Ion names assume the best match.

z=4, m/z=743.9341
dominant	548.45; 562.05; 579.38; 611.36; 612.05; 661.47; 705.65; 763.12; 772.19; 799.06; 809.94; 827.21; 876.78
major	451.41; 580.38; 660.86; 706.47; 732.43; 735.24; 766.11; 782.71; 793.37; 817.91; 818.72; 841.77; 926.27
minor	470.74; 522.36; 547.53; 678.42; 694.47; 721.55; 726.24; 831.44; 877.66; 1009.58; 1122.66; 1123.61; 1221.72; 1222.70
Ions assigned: 451.41 (y1 +K(tmtpro)), 522.36 (y2 +A), 579.38 (y3 +G), 678.42 (y4 +V), 793.37 (y5 +D), 705.65 (y8²⁺ +PSK(tmtpro)), 763.12 (y9²⁺ +D), 827.21 (y10²⁺ +Q), 876.78 (y11²⁺ +V), 926.27 (y12²⁺ +V), 694.47 (b3 +(tmtpro)-LFE), 1009.58 (b6 +ISD), 1122.66 (b7 +I), 1221.72 (b8 +V), 660.86 (b9²⁺ +V), 782.71 (b11²⁺ +QD), 831.44 (b12²⁺ +P), 580.38 (y3 13C), 1222.70 (b8 13C)
Match: (tmtpro)-LFEISDIVVQDPSK(tmtpro)DVGAK(tmtpro), 0.99
Mods: a TMTpro tag on the N-terminus, a TMTpro tag on K14 and a TMTpro tag on K19 | Molecular formula: C116[13C]21H225N25[15N]6O40 | Precursor mass error: +0.7 ppm | Share of listed intensity explained: 47% | Cleavages seen: 13 of 18 | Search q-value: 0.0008 | Observed mass: 2971.707 Da

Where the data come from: The sample was prepared from Rattus norvegicus. Sample details: material: neurointermediate lobe of pituitary; strain: Sprague Dawley; fraction: 10. Protease used: trypsin. How were the spectra acquired? On Orbitrap Fusion Lumos, using CID. Fragments were measured at unit resolution, so match them within 0.5 m/z.